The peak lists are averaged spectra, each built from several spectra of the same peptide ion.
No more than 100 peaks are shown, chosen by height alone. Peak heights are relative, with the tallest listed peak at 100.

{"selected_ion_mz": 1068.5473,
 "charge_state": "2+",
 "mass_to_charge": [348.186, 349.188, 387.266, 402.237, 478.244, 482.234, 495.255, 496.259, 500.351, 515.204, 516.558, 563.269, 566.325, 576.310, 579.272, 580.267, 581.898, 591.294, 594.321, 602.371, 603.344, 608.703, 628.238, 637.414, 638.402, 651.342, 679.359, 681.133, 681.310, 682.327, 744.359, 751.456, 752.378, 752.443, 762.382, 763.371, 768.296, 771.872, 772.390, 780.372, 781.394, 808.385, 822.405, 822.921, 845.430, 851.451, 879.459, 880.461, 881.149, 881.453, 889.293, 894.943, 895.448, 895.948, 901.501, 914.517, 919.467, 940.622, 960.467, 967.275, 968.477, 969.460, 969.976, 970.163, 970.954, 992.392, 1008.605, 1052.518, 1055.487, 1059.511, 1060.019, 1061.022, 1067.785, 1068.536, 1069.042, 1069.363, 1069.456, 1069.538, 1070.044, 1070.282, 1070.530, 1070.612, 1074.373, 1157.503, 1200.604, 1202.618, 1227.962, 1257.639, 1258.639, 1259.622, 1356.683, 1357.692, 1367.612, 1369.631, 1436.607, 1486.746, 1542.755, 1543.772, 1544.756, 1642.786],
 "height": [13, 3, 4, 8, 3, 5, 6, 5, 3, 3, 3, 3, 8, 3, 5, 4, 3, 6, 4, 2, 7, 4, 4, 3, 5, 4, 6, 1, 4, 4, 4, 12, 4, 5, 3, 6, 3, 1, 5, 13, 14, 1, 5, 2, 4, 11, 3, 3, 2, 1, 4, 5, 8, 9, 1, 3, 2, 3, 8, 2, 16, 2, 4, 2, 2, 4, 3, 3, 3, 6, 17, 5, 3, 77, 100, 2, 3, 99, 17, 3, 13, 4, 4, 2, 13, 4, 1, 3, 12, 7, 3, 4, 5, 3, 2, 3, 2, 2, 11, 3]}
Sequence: SLFFVGEVGGNDYNHLIVR
ID confidence: 99%
PTMs: none
Matched intensity: 65%
Ion assignments: [(1069.04, "precursor^2 isotope"), (1069.54, "precursor^2 2nd isotope"), (1068.54, "precursor^2"), (1070.04, "precursor^2 3rd isotope"), (1060.02, "precursor-NH3^2"), (968.48, "y17^2"), (348.19, "b3"), (780.37, "b7"), (1200.60, "y10"), (751.46, "y6"), (851.45, "a8"), (895.95, "y16^2 2nd isotope"), (566.33, "a5"), (895.45, "y16^2 isotope"), (495.26, "b4"), (763.37, "y14-NH3^2"), (1059.51, "precursor-H2O^2"), (894.94, "y16^2"), (1367.61, "b13-H2O"), (752.38, "a7"), (1357.69, "y12 isotope"), (387.27, "y3"), (651.34, "b6"), (594.32, "b5"), (637.41, "y5"), (1257.64, "y11"), (1356.68, "y12"), (500.35, "y4"), (349.19, "b3 isotope"), (879.46, "b8"), (762.38, "b7-H2O"), (914.52, "y7"), (880.46, "b8 isotope"), (576.31, "b5-H2O"), (1542.76, "y14"), (1543.77, "y14 isotope"), (881.45, "b8 2nd isotope"), (771.87, "y14^2")]

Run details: Species sampled: Zea mays. Fragmentation technique: CID.